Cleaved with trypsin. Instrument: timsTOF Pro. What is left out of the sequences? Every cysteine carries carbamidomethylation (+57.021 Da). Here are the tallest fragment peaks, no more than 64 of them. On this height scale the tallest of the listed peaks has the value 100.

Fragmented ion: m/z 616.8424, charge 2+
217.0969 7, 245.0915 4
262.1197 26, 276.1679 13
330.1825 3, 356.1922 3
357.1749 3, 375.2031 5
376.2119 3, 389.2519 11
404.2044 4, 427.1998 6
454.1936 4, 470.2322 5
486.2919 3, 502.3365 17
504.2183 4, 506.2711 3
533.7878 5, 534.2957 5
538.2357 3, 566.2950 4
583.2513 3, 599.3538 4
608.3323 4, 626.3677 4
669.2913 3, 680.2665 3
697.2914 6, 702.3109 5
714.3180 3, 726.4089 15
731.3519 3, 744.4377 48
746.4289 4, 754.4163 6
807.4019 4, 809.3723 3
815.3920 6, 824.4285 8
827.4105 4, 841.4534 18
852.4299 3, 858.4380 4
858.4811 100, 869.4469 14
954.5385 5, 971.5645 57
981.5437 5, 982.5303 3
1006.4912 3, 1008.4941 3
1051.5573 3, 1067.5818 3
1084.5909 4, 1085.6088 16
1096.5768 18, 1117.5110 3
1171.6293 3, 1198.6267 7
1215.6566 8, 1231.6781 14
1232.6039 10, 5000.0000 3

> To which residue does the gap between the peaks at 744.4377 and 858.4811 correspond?
Observed difference: 114.0434. Matching residue: asparagine (N). Residue mass: 114.0429.

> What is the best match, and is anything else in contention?
FNLNQNLITR [99%]

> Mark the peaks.
245.0915 -> b2-17, 262.1197 -> b2, 276.1679 -> y2, 356.1922 -> int LNQ, 375.2031 -> b3, 389.2519 -> y3, 486.2919 -> y8^2+, 502.3365 -> y4, 599.3538 -> y5-17, 608.3323 -> prec-17^2+, 714.3180 -> b6-17, 731.3519 -> b6, 744.4377 -> y6, 827.4105 -> b7-17, 841.4534 -> y7-17, 858.4811 -> y7, 954.5385 -> y8-17, 971.5645 -> y8, 1085.6088 -> y9